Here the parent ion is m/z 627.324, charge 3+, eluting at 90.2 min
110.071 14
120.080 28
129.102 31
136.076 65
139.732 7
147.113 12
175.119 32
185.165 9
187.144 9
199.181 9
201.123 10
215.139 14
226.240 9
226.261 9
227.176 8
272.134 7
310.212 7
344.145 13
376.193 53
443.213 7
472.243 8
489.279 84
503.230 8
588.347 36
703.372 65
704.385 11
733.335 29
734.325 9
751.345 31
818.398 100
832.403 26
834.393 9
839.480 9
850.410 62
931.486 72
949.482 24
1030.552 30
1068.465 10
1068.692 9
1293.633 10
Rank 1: NKMEFTVVLDDVISNR 98%
Modifications: none | Elemental formula: C81H134N22O27S | Matched intensity: 73% | Order taken from the database: N1-E4, F5-T6, S14-N15
Fragment assignments: 818.40 y7 | 489.28 y4 | 931.49 y8 | 703.37 y6 | 850.41 b7 | 376.19 y3 | 588.35 y5 | 175.12 y1 | 751.35 b6 | 1030.55 y9 | 733.34 b6-H2O | 120.08 imm. F | 832.40 b7-H2O | 949.48 b8 | 344.15 LDD internal | 201.12 TV internal | 734.33 b6-NH3 | 503.23 b4 | 443.21 VLDD internal | 272.13 y2-NH3

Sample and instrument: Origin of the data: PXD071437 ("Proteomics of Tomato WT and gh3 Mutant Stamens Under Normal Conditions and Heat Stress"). The material is from Solanum lycopersicum. Sample conditions: strain: Micro-Tom; material: stamens from 10 mm floral buds. Digestion enzyme: trypsin. Run on Q Exactive.